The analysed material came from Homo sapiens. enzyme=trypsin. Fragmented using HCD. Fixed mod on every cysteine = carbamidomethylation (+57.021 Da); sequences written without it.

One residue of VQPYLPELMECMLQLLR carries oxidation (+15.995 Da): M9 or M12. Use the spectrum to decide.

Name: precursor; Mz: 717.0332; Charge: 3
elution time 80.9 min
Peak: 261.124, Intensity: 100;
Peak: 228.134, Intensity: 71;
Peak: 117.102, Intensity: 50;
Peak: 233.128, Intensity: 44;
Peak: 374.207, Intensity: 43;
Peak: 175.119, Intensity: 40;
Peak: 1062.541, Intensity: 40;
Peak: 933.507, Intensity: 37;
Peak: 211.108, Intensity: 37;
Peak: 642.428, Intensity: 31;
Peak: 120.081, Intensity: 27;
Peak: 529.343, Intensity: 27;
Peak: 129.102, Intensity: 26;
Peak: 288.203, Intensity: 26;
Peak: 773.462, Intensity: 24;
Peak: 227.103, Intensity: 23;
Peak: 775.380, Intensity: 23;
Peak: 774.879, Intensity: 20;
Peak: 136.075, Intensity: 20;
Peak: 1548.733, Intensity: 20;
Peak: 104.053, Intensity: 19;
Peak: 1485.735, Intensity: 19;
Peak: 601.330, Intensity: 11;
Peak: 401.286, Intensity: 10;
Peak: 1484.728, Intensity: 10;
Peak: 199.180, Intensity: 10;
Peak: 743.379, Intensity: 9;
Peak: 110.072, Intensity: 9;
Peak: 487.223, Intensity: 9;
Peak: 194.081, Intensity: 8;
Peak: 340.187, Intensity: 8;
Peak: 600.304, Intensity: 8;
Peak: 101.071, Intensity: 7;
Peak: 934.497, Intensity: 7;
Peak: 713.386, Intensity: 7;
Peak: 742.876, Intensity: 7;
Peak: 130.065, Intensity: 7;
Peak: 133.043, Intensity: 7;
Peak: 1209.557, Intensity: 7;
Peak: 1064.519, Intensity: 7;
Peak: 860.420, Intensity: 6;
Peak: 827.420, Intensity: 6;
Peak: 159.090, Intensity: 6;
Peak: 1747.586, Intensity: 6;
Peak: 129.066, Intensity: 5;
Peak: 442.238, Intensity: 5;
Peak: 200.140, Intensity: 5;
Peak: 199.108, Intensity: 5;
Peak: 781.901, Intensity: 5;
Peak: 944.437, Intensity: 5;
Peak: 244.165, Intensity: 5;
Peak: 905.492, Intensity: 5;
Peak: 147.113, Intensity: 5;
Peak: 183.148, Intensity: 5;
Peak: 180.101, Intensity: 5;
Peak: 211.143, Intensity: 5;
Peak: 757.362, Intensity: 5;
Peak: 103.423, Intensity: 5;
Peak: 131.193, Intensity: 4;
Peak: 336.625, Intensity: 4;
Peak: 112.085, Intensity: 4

On the basis of y6 at 773.462, y7 at 933.507 and y8 at 1062.541, the site that fits is M9, not M12. M9 carries the modification: VQPYLPELM[+15.9949]ECMLQLLR.

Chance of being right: 0.99
Explained peaks:
261.12: int. PY
228.13: b2
233.13: int. PY-CO
374.21: int. PYL
175.12: y1
1062.54: y8
933.51: y7
211.11: b2-NH3
642.43: y5
529.34: y4
288.20: y2
773.46: y6
227.10: int. PE
775.38: y12^2 isotope
774.88: y12^2
136.08: Y immonium
1548.73: y12
104.05: M immonium
601.33: b5
401.29: y3
743.38: y12-CH4SO^2 isotope
487.22: int. PELM[+15.9949]
340.19: int. LPE
600.30: int. PYLPE
101.07: Q immonium
713.39: int. PYLPEL
742.88: y12-CH4SO^2
133.04: C(cam) immonium
1209.56: y9
827.42: b7
200.14: a2
199.11: int. PE-CO
183.15: int. LP-CO
211.14: int. LP
112.09: R-NH3 immonium